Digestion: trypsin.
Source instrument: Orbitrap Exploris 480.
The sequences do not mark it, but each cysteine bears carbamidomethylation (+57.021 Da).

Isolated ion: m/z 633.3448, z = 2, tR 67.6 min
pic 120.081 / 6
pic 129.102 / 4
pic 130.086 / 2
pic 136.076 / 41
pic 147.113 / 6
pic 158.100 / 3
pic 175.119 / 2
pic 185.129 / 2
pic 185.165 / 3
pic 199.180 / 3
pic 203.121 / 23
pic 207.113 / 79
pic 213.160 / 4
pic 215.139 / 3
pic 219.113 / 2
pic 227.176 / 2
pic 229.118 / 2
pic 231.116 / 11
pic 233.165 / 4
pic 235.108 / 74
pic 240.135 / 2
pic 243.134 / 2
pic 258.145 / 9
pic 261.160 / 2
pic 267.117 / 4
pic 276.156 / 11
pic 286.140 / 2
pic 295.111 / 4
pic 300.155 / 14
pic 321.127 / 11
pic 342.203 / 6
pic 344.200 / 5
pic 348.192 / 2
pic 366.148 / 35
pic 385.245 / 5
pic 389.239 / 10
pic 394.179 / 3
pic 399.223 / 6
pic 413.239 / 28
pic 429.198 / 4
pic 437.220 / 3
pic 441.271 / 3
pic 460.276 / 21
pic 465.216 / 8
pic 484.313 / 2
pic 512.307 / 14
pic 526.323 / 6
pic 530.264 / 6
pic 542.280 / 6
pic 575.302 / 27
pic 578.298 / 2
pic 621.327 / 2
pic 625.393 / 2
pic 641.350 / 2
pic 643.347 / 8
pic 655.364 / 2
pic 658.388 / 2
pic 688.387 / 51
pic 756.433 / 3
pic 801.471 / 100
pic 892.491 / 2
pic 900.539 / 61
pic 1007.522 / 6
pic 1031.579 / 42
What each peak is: 147.113 = y1 +K, 276.156 = y2 +E, 389.239 = y3 +I, 460.276 = y4 +A, 575.302 = y5 +D, 688.387 = y6 +I, 801.471 = y7 +I, 900.539 = y8 +V, 1031.579 = y9 +M, 235.108 = b2 +AY, 366.148 = b3 +M, 465.216 = b4 +V, 578.298 = b5 +I, 129.102 = y1-H2O, 130.086 = y1-NH3, 258.145 = y2-H2O, 207.113 = a2, 437.220 = a4, 185.129 = AI internal, 185.165 = VI-CO internal, 199.180 = II-CO internal, 203.121 = MV-CO internal, 213.160 = VI internal, 215.139 = IE-CO internal, 227.176 = II internal, 229.118 = ID internal, 231.116 = MV internal, 243.134 = IE internal, 267.117 = YM-CO internal, 295.111 = YM internal, 300.155 = IDA internal, 342.203 = IID internal, 344.200 = MVI internal, 394.179 = YMV internal, 413.239 = IIDA internal, 429.198 = DAIE internal, 441.271 = VIID internal, 136.076 = immonium Y
Putative IDs:
- AYMVIIDAIEK - high
Molecular formula: C58H96N12O17S; Mass error: +1.1 ppm; Share of listed intensity explained: 87%; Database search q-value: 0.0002; Precursor neutral mass: 1264.675 Da; Cleavage: one end was not made by the enzyme